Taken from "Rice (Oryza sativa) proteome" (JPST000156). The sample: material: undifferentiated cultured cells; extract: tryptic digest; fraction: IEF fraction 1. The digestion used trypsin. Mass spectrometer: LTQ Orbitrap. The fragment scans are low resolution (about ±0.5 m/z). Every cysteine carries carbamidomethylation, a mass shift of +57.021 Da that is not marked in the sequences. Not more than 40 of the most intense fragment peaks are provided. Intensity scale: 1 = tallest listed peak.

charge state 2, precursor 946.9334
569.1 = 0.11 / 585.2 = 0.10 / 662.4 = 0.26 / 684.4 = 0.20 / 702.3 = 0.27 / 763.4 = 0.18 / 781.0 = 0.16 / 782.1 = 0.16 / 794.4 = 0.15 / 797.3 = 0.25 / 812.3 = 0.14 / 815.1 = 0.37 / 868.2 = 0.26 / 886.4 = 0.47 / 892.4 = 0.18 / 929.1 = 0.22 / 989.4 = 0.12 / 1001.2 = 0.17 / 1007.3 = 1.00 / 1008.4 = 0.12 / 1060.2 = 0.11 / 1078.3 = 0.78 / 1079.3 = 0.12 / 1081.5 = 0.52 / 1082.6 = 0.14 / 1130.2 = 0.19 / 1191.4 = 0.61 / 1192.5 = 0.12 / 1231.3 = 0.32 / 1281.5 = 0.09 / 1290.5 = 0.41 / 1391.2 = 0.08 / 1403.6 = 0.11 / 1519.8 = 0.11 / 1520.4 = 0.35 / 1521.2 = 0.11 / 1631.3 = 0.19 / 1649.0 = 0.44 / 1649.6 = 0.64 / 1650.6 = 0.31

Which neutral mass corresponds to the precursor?
Multiplying (m/z − 1.00728) by 2 gives a neutral mass of 1891.852 Da.

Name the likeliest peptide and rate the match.
DTICIVLADETCEEPK
P(correct): 99%

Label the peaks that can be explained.
662.4 → y(5)
763.4 → y(6)
892.4 → y(7)
1007.3 → y(8)
1078.3 → y(9)
1191.4 → y(10)
1290.5 → y(11)
1403.6 → y(12)
782.1 → y(13)²⁺
702.3 → b(6)
815.1 → b(7)
886.4 → b(8)
1130.2 → b(10)
1231.3 → b(11)
1520.4 → b(13)
1649.6 → b(14)
989.4 → y(8)-H2O
585.2 → b(5)-H2O
684.4 → b(6)-H2O
797.3 → b(7)-H2O
1008.4 → y(8) isotope
1079.3 → y(9) isotope
1192.5 → y(10) isotope
1521.2 → b(13) isotope
1650.6 → b(14) isotope

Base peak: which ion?
It is y(8) at m/z 1007.3: the last 8 residues (DETCEEPK), charge 1+.

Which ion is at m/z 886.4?
The signal at m/z 886.4 is annotated b(8): the first 8 residues (DTICIVLA), charge 1+.

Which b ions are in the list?
b6, b7, b8, b10, b11, b13 and b14.

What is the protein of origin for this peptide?
Cell division cycle protein 48 homolog (OsJ_31677, A0A8J8YN06), residues 73 to 88.